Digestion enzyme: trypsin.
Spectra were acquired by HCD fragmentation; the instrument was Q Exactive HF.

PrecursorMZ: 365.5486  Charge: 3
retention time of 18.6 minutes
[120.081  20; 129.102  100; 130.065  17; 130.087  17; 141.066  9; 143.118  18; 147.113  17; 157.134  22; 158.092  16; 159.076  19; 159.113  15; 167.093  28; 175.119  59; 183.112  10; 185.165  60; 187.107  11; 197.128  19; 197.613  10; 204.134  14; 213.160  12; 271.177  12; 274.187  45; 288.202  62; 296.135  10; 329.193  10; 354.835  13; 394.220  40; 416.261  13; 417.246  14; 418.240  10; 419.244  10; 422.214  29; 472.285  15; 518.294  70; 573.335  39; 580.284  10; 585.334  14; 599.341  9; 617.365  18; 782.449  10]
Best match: LAQGLTH[+57.0215]LGK - very weak, 35% or anything else - moderate, 65%
Observed mass: 1093.624 Da
Labelled peaks: y(1)-H2O 129.102, y(1)-NH3 130.087, y(1) 147.113, a(2) 157.134, y(3)(2+) 159.113, y(2)-NH3 187.107, y(2) 204.134, y(7) 782.449